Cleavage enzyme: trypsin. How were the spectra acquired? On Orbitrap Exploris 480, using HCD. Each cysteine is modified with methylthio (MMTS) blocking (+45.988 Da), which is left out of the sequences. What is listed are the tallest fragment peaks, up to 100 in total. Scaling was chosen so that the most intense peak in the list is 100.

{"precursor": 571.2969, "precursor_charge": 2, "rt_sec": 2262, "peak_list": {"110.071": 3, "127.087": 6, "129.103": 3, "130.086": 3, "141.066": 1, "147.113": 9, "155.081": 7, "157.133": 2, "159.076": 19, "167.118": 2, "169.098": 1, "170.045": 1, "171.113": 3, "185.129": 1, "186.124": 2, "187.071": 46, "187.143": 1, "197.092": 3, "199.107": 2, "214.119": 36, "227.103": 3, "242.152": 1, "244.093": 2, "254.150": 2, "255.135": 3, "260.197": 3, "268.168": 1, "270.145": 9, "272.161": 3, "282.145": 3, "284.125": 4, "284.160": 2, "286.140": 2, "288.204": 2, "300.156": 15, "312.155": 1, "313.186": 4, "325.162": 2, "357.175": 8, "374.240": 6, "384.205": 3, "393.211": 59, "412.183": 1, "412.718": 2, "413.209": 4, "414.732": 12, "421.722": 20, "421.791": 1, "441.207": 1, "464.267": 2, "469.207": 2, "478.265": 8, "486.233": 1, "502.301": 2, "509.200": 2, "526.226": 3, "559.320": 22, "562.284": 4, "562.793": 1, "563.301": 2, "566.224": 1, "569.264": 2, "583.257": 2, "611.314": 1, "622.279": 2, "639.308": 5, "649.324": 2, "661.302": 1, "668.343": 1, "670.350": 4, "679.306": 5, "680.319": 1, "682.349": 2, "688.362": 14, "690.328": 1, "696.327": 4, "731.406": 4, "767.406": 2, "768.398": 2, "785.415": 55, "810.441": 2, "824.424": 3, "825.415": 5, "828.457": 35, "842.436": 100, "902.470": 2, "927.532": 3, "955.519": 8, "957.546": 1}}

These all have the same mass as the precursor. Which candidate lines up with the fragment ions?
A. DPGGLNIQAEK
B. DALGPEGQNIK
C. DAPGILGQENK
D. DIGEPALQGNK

B, i.e. DALGPEGQNIK. Matched b and y ions by option: 1 for A, 15 for B, 6 for C and 4 for D.

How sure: secure
What each peak is: 842.436 y8, 393.211 y7++, 785.415 y7, 187.071 b2, 559.320 y5, 421.722 y8++, 159.076 a2, 300.156 b3, 688.362 y6, 147.113 y1, 357.175 b4, 955.519 y9, 478.265 y9++, 155.081 int GP, 374.240 y3, 127.087 int GP-CO, 639.308 int PEGQNI, 825.415 y8-NH3, 670.350 y6-H2O, 284.125 int GPE, 413.209 y8-NH3++, 282.145 b3-H2O, 272.161 a3, 824.424 y8-H2O, 260.197 y2, 129.103 y1-H2O, 227.103 int PE, 384.205 y7-H2O++, 130.086 y1-NH3, 171.113 int LG, 526.226 int PEGQN, 412.718 y8-H2O++, 157.133 int AL-CO, 767.406 y7-H2O, 622.279 b7-H2O, 199.107 int PE-CO, 502.301 y4, 185.129 int AL, 242.152 int ALG, 412.183 int PEGQ, 268.168 int LGP
Likely co-fragmented peptide: VNVPGSQAQLK (2+, m/z 570.82): 214.119 b2, 313.186 b3, 682.349 b7, 731.406 y7, 828.457 y8